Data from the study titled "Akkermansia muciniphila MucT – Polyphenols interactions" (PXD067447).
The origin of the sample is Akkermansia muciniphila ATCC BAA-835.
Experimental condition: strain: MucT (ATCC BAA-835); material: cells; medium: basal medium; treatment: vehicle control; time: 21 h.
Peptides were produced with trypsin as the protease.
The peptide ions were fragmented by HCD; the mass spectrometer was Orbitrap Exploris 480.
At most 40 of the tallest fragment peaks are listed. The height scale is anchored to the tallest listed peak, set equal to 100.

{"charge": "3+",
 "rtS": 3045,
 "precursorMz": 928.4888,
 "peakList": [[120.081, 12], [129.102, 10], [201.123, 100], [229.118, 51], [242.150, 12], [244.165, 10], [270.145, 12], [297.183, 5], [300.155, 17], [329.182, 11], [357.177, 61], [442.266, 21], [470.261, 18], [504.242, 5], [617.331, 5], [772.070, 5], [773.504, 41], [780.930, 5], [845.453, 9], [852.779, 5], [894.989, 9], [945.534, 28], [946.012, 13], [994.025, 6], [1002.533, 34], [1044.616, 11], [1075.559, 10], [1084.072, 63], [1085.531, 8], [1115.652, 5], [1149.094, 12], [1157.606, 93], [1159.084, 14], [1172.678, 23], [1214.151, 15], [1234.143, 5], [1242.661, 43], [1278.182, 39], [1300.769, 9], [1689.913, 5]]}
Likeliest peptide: DIAGLFYNTVEMEKGAVGDIRIFPK, probability 0.99
Chemical formula: C127H199N31O37S
Monoisotopic mass: 2782.4364 Da
Cleavages seen: 15 of 24
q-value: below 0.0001
Organism: Akkermansia muciniphila
Matched peaks:
201.123: a2+
1157.606: y20++
1084.072: y19++
357.177: b4+
229.118: b2+
1242.661: y22++
773.504: y6+
1278.182: y23++
1002.533: y18++
1172.678: y11+
442.266: a5+
470.261: b5+
300.155: b3+
1214.151: y21++
120.081: immonium F
242.150: internal IAG
1149.094: y20-NH3++
329.182: a4+
1044.616: y9+
244.165: y2+
1075.559: y19-NH3++
129.102: y1-H2O+
845.453: y15++
894.989: y16++
1300.769: y12+
994.025: y18-NH3++
617.331: b6+
1234.143: y22-NH3++
1689.913: y15+
1115.652: y10+
780.930: y14++